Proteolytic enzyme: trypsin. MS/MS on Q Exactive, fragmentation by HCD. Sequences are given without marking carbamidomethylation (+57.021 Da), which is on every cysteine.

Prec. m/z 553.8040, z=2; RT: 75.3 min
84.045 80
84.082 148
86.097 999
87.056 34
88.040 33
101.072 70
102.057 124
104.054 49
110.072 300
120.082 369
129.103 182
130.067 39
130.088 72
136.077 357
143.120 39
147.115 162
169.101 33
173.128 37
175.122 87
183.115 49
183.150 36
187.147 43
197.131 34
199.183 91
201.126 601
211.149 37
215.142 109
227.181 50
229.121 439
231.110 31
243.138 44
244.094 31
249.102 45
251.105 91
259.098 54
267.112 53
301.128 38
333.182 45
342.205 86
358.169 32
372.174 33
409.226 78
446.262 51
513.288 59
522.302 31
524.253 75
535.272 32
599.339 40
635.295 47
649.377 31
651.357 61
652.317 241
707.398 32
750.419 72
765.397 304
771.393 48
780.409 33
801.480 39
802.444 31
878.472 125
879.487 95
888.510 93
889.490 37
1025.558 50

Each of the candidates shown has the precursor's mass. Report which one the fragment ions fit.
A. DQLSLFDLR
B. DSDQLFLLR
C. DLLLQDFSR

Best fit: C
Counting the matched b and y ions gives 3 for A, 1 for B and 8 for C.

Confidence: near certain
Explained peaks: 175.122 = y1 | 409.226 = y3 | 524.253 = y4 | 652.317 = y5 | 765.397 = y6 | 878.472 = y7 | 229.121 = b2 | 342.205 = b3 | 635.295 = y5-NH3 | 88.040 = a1 | 201.126 = a2 | 244.094 = int QD | 84.045 = Imm-Q-NH3 | 86.097 = Imm-L/I | 101.072 = Imm-Q | 120.082 = Imm-F